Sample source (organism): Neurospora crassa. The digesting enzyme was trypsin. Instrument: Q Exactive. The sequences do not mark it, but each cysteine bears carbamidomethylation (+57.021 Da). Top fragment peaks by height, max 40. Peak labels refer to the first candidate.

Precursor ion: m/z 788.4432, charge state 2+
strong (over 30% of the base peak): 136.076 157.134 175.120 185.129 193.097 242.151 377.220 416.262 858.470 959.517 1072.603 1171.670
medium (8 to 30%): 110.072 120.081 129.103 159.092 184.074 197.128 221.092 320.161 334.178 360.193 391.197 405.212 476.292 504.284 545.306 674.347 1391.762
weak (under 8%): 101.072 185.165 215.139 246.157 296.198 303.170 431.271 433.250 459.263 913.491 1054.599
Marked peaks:
ion	m/z
y(1)	175.120
y(2)	246.157
y(4)	416.262
y(5)	545.306
y(6)	674.347
y(8)	858.470
y(9)	959.517
y(10)	1072.603
y(11)	1171.670
y(13)	1391.762
b(2)	185.129
b(3)	242.151
b(4)	405.212
b(5)	504.284
y(10)-H2O	1054.599
a(2)	157.134
a(4)	377.220
a(5)	476.292
int GY-CO	193.097
int LT-H2O	197.128
int LT	215.139
int GY	221.092
int GYV	320.161
int LGY	334.178
imm(Y)	136.076
Call: ALGYVLTALEEGIAR, probability 99%
Chemical formula: C71H118N18O22
Mass error: +3.2 ppm
Intensity explained: 83%
Backbone bonds with an ion: 11 of 14
Protein: dihydroorotase (NCU04323, V5IMU0)
Specificity: one end was not made by the enzyme